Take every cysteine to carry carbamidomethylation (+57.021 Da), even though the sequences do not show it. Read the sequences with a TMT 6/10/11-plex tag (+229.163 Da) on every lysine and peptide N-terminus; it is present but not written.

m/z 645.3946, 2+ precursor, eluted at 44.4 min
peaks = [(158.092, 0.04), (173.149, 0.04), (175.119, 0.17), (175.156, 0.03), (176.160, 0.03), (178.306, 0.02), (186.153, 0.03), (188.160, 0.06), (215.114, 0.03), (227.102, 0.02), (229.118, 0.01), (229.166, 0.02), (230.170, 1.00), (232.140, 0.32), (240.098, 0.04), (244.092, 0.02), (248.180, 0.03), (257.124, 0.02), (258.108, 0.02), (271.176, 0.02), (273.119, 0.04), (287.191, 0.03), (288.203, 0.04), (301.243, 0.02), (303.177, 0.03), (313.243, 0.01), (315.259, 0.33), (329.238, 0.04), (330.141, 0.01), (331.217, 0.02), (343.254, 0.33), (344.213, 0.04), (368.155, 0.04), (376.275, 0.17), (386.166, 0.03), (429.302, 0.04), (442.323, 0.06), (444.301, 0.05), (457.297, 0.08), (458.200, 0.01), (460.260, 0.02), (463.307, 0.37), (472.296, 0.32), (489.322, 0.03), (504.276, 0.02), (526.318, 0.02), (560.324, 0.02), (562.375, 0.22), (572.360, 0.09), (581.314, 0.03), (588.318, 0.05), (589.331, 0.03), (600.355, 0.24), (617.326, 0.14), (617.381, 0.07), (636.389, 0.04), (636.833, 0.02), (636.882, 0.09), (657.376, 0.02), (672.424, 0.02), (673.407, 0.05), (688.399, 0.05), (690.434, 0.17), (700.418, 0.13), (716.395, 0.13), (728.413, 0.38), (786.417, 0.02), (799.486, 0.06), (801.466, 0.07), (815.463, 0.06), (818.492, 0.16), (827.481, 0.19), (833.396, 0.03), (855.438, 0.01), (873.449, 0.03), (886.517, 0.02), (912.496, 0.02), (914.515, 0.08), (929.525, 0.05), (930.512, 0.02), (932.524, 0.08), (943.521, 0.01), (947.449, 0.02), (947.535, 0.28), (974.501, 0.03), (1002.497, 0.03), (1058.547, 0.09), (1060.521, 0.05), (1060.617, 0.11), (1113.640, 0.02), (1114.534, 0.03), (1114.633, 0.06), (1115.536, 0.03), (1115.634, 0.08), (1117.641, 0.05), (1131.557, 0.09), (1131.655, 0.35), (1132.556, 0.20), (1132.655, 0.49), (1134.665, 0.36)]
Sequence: IEQQVSK [very high, 99%]
Mods: only the fixed ones; Molecular formula: C51[13C]8H102N12[15N]2O17; Explained intensity: 53%; Measured neutral mass: 1288.775 Da; Order not fixed by the main ion series: none
Explained peaks: 376.275 [y1], 463.307 [y2], 562.375 [y3], 690.434 [y4], 818.492 [y5], 947.535 [y6], 343.254 [b1], 472.296 [b2], 600.355 [b3], 728.413 [b4], 827.481 [b5], 914.515 [b6], 672.424 [y4-H2O], 673.407 [y4-NH3], 801.466 [y5-NH3], 929.525 [y6-H2O], 930.512 [y6-NH3], 315.259 [a1], 444.301 [a2], 572.360 [a3], 700.418 [a4], 799.486 [a5], 886.517 [a6], 636.389 [prec-H2O(2+)], 636.882 [prec-NH3(2+)], 368.155 [int EQQ-H2O], 386.166 [int EQQ], 230.170 [tag ion]

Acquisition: This sample is of Mus musculus origin. Proteolysis was carried out with trypsin. Instrument: Orbitrap Fusion Lumos (fragmentation by HCD).